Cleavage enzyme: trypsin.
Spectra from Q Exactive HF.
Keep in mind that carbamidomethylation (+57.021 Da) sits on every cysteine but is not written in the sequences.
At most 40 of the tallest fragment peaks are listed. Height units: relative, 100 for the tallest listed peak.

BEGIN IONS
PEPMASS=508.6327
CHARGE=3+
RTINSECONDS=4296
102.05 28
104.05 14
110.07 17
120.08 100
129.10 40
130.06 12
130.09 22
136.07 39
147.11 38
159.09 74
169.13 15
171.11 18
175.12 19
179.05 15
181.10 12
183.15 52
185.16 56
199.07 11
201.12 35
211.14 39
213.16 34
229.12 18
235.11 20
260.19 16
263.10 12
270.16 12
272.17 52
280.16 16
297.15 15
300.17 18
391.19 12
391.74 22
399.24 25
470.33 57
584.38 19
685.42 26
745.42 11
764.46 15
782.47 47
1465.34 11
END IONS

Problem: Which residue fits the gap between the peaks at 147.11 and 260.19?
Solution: The match is leucine or isoleucine (L/I): gap 113.08, residue mass 113.08.

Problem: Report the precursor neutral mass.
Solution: From (m/z − 1.00728) × 3 we get 1522.876 Da.

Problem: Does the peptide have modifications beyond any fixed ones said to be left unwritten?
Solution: The answer is no.

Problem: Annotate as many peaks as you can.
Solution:
147.11	y1 +K
260.19	y2 +L
470.33	y4 +PL
584.38	y5 +N
685.42	y6 +T
782.47	y7 +P
391.74	y7^2
213.16	b2 +IV
399.24	b3 +W
129.10	y1-18
130.09	y1-17
764.46	y7-18
185.16	a2
183.15	int PL-28
211.14	int PL
272.17	int WI-28
300.17	int WI
102.05	Imm-E
159.09	Imm-W

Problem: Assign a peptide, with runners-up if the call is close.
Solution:
  IVWIETPTNPLLK [0.99]

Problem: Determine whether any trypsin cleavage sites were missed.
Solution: It has none.

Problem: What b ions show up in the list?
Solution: b2 and b3.